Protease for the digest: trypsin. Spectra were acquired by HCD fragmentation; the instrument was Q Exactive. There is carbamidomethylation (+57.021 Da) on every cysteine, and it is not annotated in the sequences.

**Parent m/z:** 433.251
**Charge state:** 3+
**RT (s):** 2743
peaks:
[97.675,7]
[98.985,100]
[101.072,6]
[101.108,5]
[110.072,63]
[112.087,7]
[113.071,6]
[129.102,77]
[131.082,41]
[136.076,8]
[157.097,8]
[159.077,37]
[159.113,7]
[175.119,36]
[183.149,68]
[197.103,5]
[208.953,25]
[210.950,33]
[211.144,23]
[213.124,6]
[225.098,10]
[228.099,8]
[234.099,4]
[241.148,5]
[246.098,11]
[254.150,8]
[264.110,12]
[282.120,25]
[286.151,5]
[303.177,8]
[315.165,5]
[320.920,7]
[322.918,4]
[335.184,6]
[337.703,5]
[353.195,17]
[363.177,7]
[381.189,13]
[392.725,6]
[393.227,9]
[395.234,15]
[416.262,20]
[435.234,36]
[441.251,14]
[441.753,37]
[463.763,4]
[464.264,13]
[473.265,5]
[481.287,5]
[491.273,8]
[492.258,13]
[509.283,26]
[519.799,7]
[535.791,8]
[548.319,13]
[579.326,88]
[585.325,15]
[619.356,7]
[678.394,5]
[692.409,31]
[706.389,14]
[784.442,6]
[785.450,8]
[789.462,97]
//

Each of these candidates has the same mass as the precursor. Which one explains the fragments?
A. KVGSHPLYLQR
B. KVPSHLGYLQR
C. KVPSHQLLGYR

A. In terms of matched b and y ions, the counts are 11 for A, 7 for B and 3 for C.

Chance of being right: 0.99
Fragment matches: imm Q (101.072), a1 (101.108), imm H (110.072), imm R-NH3 (112.087), int. VG-CO (129.102), imm Y (136.076), int. VG (157.097), y1 (175.119), int. SH-CO (197.103), b2-NH3 (211.144), int. SH (225.098), int. GSH-H2O (264.110), int. GSH (282.120), y2-NH3 (286.151), y2 (303.177), int. VGSH (381.189), y6++ (395.234), y3 (416.262), int. SHPL (435.234), y7++ (463.763), a5 (481.287), b5-H2O (491.273), b5-NH3 (492.258), b5 (509.283), y9++ (535.791), y4 (579.326), y10++ (585.325), y5 (692.409), y6 (789.462)